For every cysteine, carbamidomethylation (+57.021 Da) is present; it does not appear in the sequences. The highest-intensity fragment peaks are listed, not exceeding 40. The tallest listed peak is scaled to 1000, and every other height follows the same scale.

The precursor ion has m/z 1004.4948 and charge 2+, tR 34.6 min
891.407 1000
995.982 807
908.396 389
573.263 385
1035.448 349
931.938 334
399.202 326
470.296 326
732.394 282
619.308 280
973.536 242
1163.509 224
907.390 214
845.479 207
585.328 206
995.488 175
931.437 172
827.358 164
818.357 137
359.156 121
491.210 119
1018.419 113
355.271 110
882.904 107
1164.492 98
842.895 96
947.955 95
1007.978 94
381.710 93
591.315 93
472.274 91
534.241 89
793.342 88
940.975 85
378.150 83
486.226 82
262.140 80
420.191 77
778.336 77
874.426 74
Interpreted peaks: 262.140 is y2, 399.202 is y3, 486.226 is y4, 573.263 is y5, 793.342 is y7, 907.390 is y8, 1035.448 is y9, 1163.509 is y10, 827.358 is y14^2+, 891.407 is y15^2+, 947.955 is y16^2+, 355.271 is b3, 470.296 is b4, 585.328 is b5, 732.394 is b6, 845.479 is b7, 973.536 is b8, 931.437 is b16^2+, 1018.419 is y9-17, 818.357 is y14-18^2+, 882.904 is y15-17^2+, 995.488 is p-18^2+, 995.982 is p-17^2+, 359.156 is internal KDD, 491.210 is internal DDFL, 931.938 is b16^2+ isotope
Peptide: IIKDDFLQQNGYSSHDK
Chance of being right: 0.99
PTMs: none
Molecular formula: C88H134N24O30
Bond coverage: 15 of 16
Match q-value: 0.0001
Measured neutral mass: 2006.975 Da
Order taken from the database: G11-Y12

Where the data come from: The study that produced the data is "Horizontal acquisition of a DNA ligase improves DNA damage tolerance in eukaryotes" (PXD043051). Species of origin: Adineta vaga. Sample conditions: material: whole animal soluble protein extract. Digestion protease: trypsin. The mass spectrometer used for acquisition was timsTOF Pro.